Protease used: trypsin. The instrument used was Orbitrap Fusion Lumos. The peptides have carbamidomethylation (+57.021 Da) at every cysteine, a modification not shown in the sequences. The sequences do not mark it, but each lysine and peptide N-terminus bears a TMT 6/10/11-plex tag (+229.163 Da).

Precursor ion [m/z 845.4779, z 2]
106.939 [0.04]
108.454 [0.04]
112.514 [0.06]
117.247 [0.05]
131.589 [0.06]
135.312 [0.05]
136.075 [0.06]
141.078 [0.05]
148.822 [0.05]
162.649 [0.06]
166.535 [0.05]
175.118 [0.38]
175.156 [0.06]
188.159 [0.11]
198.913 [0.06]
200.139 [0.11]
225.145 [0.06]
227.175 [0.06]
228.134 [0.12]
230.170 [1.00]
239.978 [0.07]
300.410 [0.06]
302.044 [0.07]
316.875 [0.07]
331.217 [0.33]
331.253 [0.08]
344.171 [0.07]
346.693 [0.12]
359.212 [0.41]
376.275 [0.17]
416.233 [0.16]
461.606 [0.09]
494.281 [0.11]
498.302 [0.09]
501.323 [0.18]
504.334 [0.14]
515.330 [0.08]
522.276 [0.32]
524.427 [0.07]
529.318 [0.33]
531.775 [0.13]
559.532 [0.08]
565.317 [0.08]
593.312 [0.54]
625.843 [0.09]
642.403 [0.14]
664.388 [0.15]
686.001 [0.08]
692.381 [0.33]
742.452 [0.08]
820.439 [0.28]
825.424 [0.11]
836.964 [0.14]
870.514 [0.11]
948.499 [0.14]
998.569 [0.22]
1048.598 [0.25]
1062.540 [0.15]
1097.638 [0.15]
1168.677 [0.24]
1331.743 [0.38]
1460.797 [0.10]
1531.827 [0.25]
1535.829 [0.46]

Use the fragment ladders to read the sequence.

Precursor: m/z 845.4779; charge: 2+; neutral mass: 1688.941 Da.

y-ion ladder, read starting at the C-terminus, from H2O plus a proton (19.018):
y1 175.118: +156.100 = R
y(n) 515.330: +340.212 = an unresolved gap
y(n) 742.452: +227.122 = a gap consistent with A + R, or L/I + N, or Q + V
y(n) 870.514: +128.062 = Q
y(n) 998.569: +128.055 = Q
y(n) 1097.638: +99.069 = V
y(n) 1168.677: +71.039 = A
y(n) 1331.743: +163.066 = Y
From the final y ion to the full peptide (MH+): 358.21 = E with the terminal +229.16

Start at 1.007 (a proton) and follow the b series from the N-terminus:
b1 359.212: +358.205 = E with the terminal +229.16
b2 522.276: +163.064 = Y
b3 593.312: +71.036 = A
b4 692.381: +99.069 = V
b5 820.439: +128.058 = Q
b6 948.499: +128.060 = Q
b7 1062.540: +114.041 = N

Across the two ladders, b 1062.540 to the complement of y 515.330: 113.09 = L/I

These steps get as far as EYAVQQNL[gap 340.212]R, leaving the gaps open. Any L could be I.

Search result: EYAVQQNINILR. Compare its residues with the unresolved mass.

NIL accounts for the 340.212 gap (calc. 340.211).
Peptide mass: 1688.941 Da (calculated).

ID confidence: 99%
Marked peaks: intact tag at 230.170, b3+ at 593.312, b1+ at 359.212, y11+ at 1331.743, y1+ at 175.118, a1+ at 331.217, b4+ at 692.381, b2+ at 522.276, b5+ at 820.439, y10+ at 1168.677, y8+ at 998.569, b7+ at 1062.540, a4+ at 664.388, y9+ at 1097.638, precursor-NH3++ at 836.964, b6+ at 948.499, int VQ at 228.134, a2+ at 494.281, y7+ at 870.514, int VQ-CO at 200.139, y4-NH3+ at 498.302, y4+ at 515.330, y6+ at 742.452, a3+ at 565.317, int IL at 227.175, imm. Y at 136.075